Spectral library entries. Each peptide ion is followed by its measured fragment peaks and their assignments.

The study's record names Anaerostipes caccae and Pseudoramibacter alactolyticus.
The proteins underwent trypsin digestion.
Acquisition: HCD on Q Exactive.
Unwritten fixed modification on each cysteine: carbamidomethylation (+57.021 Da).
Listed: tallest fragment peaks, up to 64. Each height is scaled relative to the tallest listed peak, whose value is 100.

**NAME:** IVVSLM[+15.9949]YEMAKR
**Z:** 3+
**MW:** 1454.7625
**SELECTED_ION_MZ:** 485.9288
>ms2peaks
101.071/8; 102.055/17 [E immonium]; 104.053/15 [M immonium]; 110.071/12; 120.081/22
129.102/18; 130.086/9; 136.076/18 [Y immonium]; 143.118/15; 147.112/10
157.134/8; 159.113/6 [VS-CO internal]; 169.134/5; 171.113/7; 171.149/17
173.128/31 [SL-CO internal]; 175.119/23 [y1]; 183.149/7; 185.128/9; 185.165/100 [a2]
185.181/7; 187.108/11 [VS internal]; 187.145/6; 199.145/10; 201.123/23 [SL internal]
213.159/54 [b2]; 223.106/6; 229.118/6; 240.135/5; 282.179/23 [VSL-H2O internal]
300.191/6 [VSL internal]; 303.210/6 [y2]; 337.205/5; 340.219/4; 355.233/8
414.243/9; 457.285/6; 472.718/6 [y7^2+]; 488.277/5; 505.288/11 [y4]
527.328/9; 529.259/7 [y8^2+]; 572.773/8 [y9^2+]; 590.315/5; 622.310/6 [y10^2+]
634.332/17 [y5]; 650.329/5; 670.330/5; 672.397/16; 713.384/10
720.428/5; 749.383/11; 765.649/5; 797.391/22 [y6]; 811.411/5
813.391/27; 880.438/21; 944.431/32 [y7]; 993.507/8 [y8-CH4SO]; 1057.506/8 [y8]
1077.907/5; 1080.534/7; 1144.535/11 [y9]; 1432.023/6
END
How sure: 95%

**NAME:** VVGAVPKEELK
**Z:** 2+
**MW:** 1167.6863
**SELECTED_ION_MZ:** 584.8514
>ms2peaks
84.045/3 [E-H2O immonium]; 84.082/13 [K-NH3 immonium]; 86.097/40 [L/I immonium]; 86.102/4; 110.072/8
120.081/3; 127.087/3; 129.103/24 [y1-H2O]; 130.086/11 [y1-NH3]; 136.076/7
142.123/4; 143.118/6 [AV-CO internal]; 145.097/4; 147.113/13 [y1]; 152.071/3
155.082/4; 167.119/3; 171.113/5 [AV internal]; 171.149/100 [a2]; 175.119/8
183.113/5; 187.144/9; 197.129/10 [VP internal]; 199.144/39 [b2]; 215.140/6
217.119/7; 226.121/3; 226.155/15 [PK internal]; 228.134/16 [VGA internal]; 256.165/17 [b3]
260.197/13 [y2]; 266.126/5; 268.166/4 [AVP internal]; 299.208/20 [a4]; 314.172/15
327.204/32 [b4]; 355.198/5 [PKE internal]; 372.218/10 [y6^2+]; 398.276/5 [a5]; 415.181/3
415.230/4; 426.271/4 [b5]; 484.238/5 [PKEE internal]; 485.781/15 [y9^2+]; 518.278/6 [y4]
535.318/17 [y10^2+]; 582.326/3; 597.325/22 [PKEEL internal]; 696.396/3; 711.365/6
725.356/8; 743.431/89 [y6]; 796.390/7; 824.452/4; 842.493/11 [y7]
843.481/4; 854.430/4; 883.415/10; 909.495/4 [b9]; 913.524/6
954.468/19; 970.557/80 [y9]; 1055.506/5; 1069.620/4 [y10]
END
How sure: 99%

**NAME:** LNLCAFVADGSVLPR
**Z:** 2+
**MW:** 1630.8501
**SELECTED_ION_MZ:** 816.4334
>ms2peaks
115.087/10; 119.287/7; 120.081/55 [F immonium]; 120.088/8; 123.800/8
129.102/44; 130.086/11; 136.067/9; 136.076/100; 147.113/15
157.133/32; 171.148/9; 173.129/12; 175.119/24 [y1]; 182.061/10
183.113/16; 185.129/62; 185.166/11; 187.405/9; 199.180/18
201.124/18; 214.120/12; 215.140/17; 219.114/9; 226.120/16
228.135/69 [b2]; 242.150/20; 243.135/15; 244.132/10; 258.090/17
272.173/23 [y2]; 326.208/17; 332.198/32; 341.219/18 [b3]; 342.204/16
348.191/34; 355.074/11; 371.173/22; 389.468/11; 461.288/12
548.286/23; 555.291/17; 557.979/16; 612.653/13; 628.378/43 [y6]
682.329/15; 684.235/14; 775.417/24; 814.439/67 [y8]; 836.445/38
836.956/69; 845.478/21; 913.507/54 [y9]; 914.494/19; 918.473/15
924.464/16; 1018.548/15; 1058.587/35; 1060.575/72 [y10]; 1131.611/58 [y11]
1132.633/28; 1171.676/24; 1188.646/17; 1291.645/40 [y12]
END
How sure: 99%